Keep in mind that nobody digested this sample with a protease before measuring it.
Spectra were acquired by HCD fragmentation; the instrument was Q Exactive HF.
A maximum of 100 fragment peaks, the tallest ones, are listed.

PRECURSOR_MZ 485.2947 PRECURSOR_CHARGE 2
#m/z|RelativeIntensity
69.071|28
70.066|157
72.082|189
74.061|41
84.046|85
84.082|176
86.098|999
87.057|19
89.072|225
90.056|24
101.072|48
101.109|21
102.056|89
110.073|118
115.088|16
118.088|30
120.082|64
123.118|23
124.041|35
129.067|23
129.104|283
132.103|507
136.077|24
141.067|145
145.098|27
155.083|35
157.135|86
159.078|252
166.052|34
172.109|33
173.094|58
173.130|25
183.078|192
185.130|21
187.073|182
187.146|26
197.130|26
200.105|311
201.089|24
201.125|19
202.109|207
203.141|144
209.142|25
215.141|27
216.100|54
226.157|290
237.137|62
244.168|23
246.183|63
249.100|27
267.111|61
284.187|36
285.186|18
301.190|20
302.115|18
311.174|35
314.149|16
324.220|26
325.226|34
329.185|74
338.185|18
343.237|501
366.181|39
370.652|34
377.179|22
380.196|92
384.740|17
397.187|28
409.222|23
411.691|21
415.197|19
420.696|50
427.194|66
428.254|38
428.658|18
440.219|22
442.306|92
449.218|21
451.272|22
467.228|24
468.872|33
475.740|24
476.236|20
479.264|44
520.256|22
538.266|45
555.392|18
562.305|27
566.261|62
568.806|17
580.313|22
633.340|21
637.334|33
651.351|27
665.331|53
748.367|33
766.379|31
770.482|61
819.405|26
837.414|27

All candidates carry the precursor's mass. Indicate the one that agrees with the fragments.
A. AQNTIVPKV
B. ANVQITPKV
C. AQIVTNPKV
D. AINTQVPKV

Select A (AQNTIVPKV). Matching b and y ions: 9 for A, 3 for B, 5 for C and 5 for D.

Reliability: 0.99
Matched peaks: 86.098 = immonium L/I, 343.237 = y(3), 200.105 = b(2), 183.078 = b(2)-NH3, 72.082 = immonium V, 84.082 = immonium K-NH3, 70.066 = immonium P, 442.306 = y(4), 84.046 = immonium Q-NH3, 329.185 = NTI internal, 246.183 = y(2), 770.482 = y(7), 101.072 = immonium Q, 74.061 = immonium T, 428.254 = NTIV internal, 311.174 = NTI-H2O internal, 325.226 = y(3)-H2O, 172.109 = a(2), 118.088 = y(1), 397.187 = b(4)-H2O, 101.109 = immonium K, 415.197 = b(4), 87.057 = immonium N, 555.392 = y(5), 314.149 = b(3)